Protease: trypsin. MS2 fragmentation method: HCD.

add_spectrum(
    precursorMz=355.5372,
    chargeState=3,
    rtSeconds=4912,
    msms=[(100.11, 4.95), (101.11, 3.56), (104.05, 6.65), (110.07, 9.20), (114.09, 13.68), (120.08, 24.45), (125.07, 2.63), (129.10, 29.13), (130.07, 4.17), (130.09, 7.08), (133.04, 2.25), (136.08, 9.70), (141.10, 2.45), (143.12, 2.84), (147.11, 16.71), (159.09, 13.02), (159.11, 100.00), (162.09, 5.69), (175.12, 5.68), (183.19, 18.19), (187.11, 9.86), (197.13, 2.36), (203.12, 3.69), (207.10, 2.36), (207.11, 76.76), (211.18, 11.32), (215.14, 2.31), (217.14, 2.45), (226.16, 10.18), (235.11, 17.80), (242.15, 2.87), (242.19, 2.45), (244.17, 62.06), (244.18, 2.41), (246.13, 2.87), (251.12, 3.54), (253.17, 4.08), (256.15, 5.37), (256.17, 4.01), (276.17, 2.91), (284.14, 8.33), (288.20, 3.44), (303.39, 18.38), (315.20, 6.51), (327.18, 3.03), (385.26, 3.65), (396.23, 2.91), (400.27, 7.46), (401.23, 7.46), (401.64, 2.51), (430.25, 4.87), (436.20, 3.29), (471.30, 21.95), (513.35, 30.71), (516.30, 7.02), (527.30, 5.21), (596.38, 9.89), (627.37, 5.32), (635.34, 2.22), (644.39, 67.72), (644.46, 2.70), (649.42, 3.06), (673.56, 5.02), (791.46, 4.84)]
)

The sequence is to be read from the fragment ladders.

Precursor m/z 355.5372, charge 3+, neutral mass 1063.590 Da.

Beginning at water plus a proton (19.018), read the y ions from the C-terminus:
y1 147.11: +128.09 = K
y2 244.17: +97.06 = P
y3 400.27: +156.10 = R
y4 513.35: +113.08 = L/I
y5 644.39: +131.04 = M
y6 791.46: +147.07 = F
Spacing between the final y ion and MH+: 273.14 = a gap that this step does not resolve

Sequence with mass gaps: <273.14>FMLRPK. Any L could be I.

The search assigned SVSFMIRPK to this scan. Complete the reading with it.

The gap of 273.14 is SVS, calculated 273.132.
Total: 1063.585 Da calculated, 1063.590 Da from the precursor.

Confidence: near certain
Labelled peaks:
- a2, 159.11
- int SF-CO, 207.11
- y5, 644.39
- y2, 244.17
- y4, 513.35
- y1-H2O, 129.10
- imm F, 120.08
- int SF, 235.11
- y1, 147.11
- y2-H2O, 226.16
- b2, 187.11
- int MIR, 401.23
- y3, 400.27
- y1-NH3, 130.09
- imm M, 104.05
- y5-NH3, 627.37
- y6, 791.46
- imm K, 101.11
- y6^2, 396.23